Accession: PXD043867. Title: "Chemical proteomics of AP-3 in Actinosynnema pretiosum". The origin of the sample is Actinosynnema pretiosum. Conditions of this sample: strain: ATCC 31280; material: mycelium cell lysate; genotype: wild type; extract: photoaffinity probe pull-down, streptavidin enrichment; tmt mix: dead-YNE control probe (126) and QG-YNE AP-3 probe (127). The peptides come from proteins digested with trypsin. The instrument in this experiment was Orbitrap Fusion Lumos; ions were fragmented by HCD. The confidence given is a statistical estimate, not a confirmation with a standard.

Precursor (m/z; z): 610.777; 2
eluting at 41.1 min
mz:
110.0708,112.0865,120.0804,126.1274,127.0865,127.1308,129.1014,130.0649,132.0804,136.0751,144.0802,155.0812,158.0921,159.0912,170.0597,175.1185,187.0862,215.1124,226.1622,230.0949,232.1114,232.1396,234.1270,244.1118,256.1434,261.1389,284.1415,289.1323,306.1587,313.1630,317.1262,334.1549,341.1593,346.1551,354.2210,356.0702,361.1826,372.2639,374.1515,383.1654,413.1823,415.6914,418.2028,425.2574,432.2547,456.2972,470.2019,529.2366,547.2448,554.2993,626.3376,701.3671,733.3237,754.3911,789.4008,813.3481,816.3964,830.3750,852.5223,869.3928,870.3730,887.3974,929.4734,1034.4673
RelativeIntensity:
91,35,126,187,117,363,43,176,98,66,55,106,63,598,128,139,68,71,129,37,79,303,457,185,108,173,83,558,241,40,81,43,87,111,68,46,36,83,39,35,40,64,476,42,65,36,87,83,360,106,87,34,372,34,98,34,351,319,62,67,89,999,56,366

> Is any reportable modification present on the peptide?
No, none to report.

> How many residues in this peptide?
Its length is 10 residues.

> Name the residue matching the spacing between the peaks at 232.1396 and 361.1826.
The difference is 129.0430, which corresponds to glutamate (E), residue mass 129.0426.

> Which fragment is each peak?
112.09 R-NH3 immonium; 120.08 F immonium; 127.09 int GP-CO; 155.08 int GP; 158.09 y1-NH3; 159.09 W immonium; 175.12 y1; 215.11 y2-NH3; 232.14 y2; 306.16 a2; 334.15 b2; 341.16 int GPW; 361.18 y3; 413.18 int PWE; 415.69 y7(2+); 418.20 y4; 470.20 int GPWE; 529.24 y5-H2O; 547.24 y5; 733.32 y6; 813.35 y7-NH3; 830.38 y7; 869.39 y8-H2O; 870.37 y8-NH3; 887.40 y8; 1034.47 y9

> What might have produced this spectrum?
WFGPWEGEGR [very strong]

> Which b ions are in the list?
b2.